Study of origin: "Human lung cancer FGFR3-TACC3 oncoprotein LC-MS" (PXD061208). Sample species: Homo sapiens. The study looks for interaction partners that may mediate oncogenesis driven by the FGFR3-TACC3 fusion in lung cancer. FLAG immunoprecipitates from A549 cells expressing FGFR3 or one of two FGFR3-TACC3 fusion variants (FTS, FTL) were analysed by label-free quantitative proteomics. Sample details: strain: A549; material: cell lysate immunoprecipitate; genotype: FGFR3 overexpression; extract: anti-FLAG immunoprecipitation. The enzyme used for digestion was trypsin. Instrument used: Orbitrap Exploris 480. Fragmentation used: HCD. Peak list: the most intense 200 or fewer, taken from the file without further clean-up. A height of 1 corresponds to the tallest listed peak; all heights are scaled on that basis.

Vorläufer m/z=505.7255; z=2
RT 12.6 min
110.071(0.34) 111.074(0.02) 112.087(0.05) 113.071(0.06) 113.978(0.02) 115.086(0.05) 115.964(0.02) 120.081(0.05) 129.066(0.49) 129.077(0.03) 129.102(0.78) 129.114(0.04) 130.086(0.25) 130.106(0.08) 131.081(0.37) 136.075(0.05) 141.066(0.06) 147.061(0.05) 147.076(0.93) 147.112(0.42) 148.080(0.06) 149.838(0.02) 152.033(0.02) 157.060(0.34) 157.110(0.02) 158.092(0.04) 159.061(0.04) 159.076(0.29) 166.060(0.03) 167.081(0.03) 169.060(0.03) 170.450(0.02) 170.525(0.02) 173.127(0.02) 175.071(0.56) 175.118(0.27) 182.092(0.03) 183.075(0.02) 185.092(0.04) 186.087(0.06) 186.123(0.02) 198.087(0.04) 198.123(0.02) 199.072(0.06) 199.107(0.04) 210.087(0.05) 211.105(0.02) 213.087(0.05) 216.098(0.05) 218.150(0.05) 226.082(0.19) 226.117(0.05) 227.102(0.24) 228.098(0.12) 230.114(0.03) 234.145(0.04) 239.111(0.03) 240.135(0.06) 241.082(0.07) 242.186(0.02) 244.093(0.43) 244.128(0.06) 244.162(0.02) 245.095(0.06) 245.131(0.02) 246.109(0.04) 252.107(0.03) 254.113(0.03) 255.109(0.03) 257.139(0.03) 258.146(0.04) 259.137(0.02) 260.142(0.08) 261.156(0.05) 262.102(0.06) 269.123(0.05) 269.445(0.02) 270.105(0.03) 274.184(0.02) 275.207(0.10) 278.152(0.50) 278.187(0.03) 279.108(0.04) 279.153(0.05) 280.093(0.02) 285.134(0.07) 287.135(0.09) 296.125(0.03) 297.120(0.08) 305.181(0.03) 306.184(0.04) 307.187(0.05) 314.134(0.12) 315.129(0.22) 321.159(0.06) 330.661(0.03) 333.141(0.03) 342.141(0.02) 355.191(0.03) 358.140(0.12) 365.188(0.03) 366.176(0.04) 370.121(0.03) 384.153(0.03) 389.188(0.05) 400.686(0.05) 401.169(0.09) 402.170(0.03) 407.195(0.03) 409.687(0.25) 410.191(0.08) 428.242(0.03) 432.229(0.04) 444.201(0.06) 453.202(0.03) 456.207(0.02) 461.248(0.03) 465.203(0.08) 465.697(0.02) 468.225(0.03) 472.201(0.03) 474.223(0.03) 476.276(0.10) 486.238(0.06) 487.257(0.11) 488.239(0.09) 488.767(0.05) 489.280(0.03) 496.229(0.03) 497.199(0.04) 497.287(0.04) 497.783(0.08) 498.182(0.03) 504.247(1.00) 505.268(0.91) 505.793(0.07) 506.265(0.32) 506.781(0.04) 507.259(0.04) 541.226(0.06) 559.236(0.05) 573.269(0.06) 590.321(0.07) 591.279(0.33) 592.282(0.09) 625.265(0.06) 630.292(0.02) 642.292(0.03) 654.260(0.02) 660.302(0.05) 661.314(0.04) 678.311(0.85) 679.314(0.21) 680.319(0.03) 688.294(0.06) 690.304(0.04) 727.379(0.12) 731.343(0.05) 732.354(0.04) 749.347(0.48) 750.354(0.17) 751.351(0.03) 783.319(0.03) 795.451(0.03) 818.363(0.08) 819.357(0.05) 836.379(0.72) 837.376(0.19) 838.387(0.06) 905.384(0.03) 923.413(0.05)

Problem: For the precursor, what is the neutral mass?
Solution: Applying (m/z − 1.00728) × 2 yields 1009.436 Da.

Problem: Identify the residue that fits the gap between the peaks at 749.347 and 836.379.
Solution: Observed difference: 87.032. Matching residue: serine (S). Residue mass: 87.032.

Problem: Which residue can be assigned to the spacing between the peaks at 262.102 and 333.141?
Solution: They sit 71.039 apart, and that matches alanine (A) (residue mass 71.037).

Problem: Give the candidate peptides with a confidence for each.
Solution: SSSASSPEMK
Match confidence: 99%

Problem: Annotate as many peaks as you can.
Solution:
129.102	y1-H2O
130.086	y1-NH3
130.106	y1-H2O 13C
131.081	internal-SA-CO
141.066	internal-SA-H2O
147.076	a2
147.112	y1
148.080	a2 13C
157.060	b2-H2O
159.076	internal-SA
167.081	internal-SP-H2O
175.071	b2
185.092	internal-SP
199.107	internal-PE-CO
227.102	internal-PE
228.098	internal-SSA-H2O
244.093	b3-H2O
245.095	b3-H2O 13C
246.109	internal-SSA
260.142	y2-H2O
262.102	b3
278.152	y2
279.153	y2 13C
287.135	y5-H2O++
296.125	internal-SPE-H2O
314.134	internal-SPE
315.129	b4-H2O
333.141	b4
358.140	internal-PEM
366.176	y7-H2O++
389.188	y3-H2O
401.169	internal-SSPE
402.170	internal-SSPE 13C
407.195	y3
409.687	y8-H2O++
410.191	y8-H2O++ 13C
453.202	y9-H2O++
486.238	y4-H2O
573.269	y5-H2O
591.279	y5
592.282	y5 13C
660.302	y6-H2O
678.311	y6
679.314	y6 13C
680.319	y6 13C2
731.343	y7-H2O
732.354	y7-H2O 13C
749.347	y7
750.354	y7 13C
751.351	y7 13C2
818.363	y8-H2O
836.379	y8
837.376	y8 13C
838.387	y8 13C2
923.413	y9

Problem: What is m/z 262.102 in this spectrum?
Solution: The peak at m/z 262.102 belongs to b3, i.e. the first 3 residues (SSS), charge 1+.

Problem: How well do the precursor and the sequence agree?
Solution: The theoretical m/z is 505.7266, which gives an error of -2.2 ppm.